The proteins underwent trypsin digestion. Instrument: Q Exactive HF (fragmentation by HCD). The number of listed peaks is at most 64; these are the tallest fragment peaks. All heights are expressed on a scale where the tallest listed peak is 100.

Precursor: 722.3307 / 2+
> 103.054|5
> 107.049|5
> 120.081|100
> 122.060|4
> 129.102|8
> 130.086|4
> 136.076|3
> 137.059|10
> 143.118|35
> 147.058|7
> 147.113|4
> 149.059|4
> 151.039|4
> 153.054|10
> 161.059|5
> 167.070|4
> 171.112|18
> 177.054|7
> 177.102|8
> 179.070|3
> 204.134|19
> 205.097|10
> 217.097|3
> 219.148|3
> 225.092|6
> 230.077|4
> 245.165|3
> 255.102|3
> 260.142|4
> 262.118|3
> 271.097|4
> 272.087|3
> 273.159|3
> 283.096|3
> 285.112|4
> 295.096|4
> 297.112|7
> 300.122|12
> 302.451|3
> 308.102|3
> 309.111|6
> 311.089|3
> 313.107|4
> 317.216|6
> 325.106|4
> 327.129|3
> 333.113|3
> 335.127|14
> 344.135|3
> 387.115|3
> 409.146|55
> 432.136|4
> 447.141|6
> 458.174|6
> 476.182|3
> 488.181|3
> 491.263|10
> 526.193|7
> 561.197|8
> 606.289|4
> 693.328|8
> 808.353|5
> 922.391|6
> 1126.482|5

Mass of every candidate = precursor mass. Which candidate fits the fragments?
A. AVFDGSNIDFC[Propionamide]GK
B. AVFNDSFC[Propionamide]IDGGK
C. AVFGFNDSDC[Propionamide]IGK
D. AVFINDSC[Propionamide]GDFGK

AVFGFNDSDC[Propionamide]IGK, candidate C. Matched fragment ions of the b and y series: 4 for A, 4 for B, 10 for C and 4 for D.

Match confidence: highly likely, 90%
Assigned peaks: 120.08 Imm-F, 129.10 y1-18, 130.09 y1-17, 143.12 a2, 147.11 y1, 171.11 b2, 177.10 internal FG-28, 204.13 y2, 205.10 internal FG, 230.08 internal ND, 262.12 internal FN, 317.22 y3, 432.14 internal NDSD, 491.26 y4, 606.29 y5, 693.33 y6, 808.35 y7, 922.39 y8, 1126.48 y10